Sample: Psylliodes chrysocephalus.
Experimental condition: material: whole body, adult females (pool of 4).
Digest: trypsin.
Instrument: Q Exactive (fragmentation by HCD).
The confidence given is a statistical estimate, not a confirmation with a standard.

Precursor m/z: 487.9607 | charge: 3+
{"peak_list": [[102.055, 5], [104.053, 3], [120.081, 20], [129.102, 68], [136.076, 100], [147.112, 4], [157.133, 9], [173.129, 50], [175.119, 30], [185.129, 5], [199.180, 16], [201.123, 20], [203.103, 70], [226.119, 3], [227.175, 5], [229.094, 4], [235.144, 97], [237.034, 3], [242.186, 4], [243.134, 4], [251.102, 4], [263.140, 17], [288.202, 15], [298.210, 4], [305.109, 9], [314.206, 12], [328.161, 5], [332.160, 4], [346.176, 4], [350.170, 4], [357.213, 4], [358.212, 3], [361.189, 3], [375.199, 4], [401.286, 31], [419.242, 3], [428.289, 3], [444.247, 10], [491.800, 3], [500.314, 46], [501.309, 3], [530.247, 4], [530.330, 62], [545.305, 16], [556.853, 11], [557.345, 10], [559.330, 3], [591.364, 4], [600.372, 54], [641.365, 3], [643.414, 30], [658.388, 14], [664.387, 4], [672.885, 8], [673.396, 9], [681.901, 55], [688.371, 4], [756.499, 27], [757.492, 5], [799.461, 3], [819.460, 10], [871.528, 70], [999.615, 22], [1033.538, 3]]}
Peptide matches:
* VYSLKDLLELLR	confident
Mods: none
Elemental formula: C68H116N16O19
Calculated mass: 1460.8603 Da
Bonds covered: 11 of 11
Taxon: Psylliodes chrysocephalus
Measured neutral mass: 1460.860 Da
Peak labels: 136.076 Y immonium, 235.144 a(2), 871.528 y(7), 530.330 y(4), 681.901 y(11)^2+, 600.372 y(10)^2+, 173.129 internal SL-CO, 500.314 y(8)^2+, 401.286 y(3), 175.119 y(1), 643.414 y(5), 756.499 y(6), 999.615 y(8), 201.123 internal SL, 263.140 b(2), 199.180 internal LL-CO, 288.202 y(2), 556.853 y(9)^2+, 819.460 b(7), 444.247 internal SLKD, 673.396 y(11)-NH3^2+, 227.175 internal LL, 102.055 E immonium, 242.186 internal LK, 688.371 b(6)-H2O, 357.213 internal LKD, 591.364 y(10)-H2O^2+, 350.170 b(3), 332.160 b(3)-H2O, 251.102 internal YS, 243.134 internal LE, 491.800 y(8)-NH3^2+